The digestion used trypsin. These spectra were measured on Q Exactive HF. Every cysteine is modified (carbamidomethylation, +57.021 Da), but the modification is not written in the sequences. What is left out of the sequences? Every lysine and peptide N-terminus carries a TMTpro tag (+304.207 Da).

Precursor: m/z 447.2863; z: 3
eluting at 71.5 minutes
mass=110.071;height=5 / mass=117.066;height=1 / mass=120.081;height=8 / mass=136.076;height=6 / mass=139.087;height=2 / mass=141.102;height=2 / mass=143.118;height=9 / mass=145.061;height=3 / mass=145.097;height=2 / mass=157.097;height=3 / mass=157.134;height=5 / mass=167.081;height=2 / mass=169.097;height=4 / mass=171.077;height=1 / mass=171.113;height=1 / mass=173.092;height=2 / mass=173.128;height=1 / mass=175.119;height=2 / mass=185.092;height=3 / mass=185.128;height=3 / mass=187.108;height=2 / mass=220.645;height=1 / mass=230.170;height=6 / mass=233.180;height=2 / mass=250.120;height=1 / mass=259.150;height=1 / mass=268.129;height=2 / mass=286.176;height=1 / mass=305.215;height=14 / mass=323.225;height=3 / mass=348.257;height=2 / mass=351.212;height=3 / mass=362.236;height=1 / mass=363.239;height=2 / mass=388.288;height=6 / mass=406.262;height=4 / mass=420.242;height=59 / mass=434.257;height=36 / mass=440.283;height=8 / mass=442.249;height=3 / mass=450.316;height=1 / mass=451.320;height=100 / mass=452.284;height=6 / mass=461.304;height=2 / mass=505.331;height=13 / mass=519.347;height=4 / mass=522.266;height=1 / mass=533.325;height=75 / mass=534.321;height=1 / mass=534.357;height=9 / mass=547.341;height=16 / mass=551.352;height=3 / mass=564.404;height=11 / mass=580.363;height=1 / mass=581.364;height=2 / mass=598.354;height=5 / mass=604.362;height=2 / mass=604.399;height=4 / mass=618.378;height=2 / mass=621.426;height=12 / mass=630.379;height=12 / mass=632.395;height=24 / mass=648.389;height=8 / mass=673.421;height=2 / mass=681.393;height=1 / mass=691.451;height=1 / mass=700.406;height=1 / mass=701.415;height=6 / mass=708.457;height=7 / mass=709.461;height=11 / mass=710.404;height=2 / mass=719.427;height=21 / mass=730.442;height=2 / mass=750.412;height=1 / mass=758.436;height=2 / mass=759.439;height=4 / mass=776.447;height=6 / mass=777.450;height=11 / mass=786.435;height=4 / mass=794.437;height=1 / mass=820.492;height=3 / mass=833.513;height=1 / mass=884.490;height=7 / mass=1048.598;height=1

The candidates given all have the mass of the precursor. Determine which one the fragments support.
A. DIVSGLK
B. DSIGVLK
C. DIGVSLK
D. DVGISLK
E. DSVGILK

Which one? A, DIVSGLK. In terms of matched b and y ions, the counts are 9 for A, 4 for B, 5 for C, 4 for D and 4 for E.

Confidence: 0.99
Explained peaks:
int(SG-CO)	117.066
int(GL-CO)	143.118
int(SG)	145.061
int(VS-H2O)	169.097
int(GL)	171.113
int(VS)	187.108
whole tag	305.215
b1+	420.242
y1+	451.320
a2+	505.331
b2+	533.325
y2+	564.404
a3+	604.399
y3+	621.426
b3+	632.395
b4-H2O+	701.415
y4+	708.457
b4+	719.427
b5-H2O+	758.436
b5+	776.447